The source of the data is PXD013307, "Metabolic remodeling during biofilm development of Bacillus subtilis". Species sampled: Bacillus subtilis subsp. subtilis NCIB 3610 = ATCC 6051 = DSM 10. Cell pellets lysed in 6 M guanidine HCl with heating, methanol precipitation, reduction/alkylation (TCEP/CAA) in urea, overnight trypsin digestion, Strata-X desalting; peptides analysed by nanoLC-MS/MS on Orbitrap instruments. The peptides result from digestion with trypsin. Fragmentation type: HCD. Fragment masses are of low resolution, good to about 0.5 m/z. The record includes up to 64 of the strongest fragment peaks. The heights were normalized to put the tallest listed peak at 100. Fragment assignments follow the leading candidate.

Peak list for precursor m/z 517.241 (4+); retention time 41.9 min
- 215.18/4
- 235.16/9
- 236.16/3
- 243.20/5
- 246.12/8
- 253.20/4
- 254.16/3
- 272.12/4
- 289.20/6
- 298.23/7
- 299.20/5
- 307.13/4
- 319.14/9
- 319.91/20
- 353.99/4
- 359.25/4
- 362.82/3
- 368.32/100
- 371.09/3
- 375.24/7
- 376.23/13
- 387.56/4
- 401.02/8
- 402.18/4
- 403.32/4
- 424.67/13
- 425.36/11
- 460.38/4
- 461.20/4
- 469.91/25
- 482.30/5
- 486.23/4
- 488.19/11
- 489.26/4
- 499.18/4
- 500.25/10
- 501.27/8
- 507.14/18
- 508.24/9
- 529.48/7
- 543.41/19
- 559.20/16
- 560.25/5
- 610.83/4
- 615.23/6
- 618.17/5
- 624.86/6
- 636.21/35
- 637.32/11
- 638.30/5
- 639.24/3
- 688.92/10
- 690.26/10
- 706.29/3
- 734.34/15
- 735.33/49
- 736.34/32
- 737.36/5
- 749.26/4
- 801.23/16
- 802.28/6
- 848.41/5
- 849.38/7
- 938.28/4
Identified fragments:
  246.12 y2 +AR
  375.24 y3 +E
  488.19 y4 +I
  559.20 y5 +A
  690.26 y6 +M
  401.02 b3 +EDR
  938.28 b8
  469.91 b8++
  543.41 b9++ +F
  688.92 b11++ +YQ
  801.23 y7-NH3
  636.21 b5-NH3
  706.29 b6-H2O
  489.26 y4 13C
  560.25 y5 13C
  637.32 b5-NH3 13C
  802.28 y7-NH3 13C
Assignment: EDRHDAVDFYQMAIEAR
P(correct): 0.99
Close rivals: none
Calculated monoisotopic mass: 2064.9323 Da | Explained intensity: 30% | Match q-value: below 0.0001 | From protein: Rap phosphatase (rapP, R9RWQ9) | Position in protein: 358-374 | Residues whose order the peaks leave open: E1-R3, H4-D8, Y10-Q11, A16-R17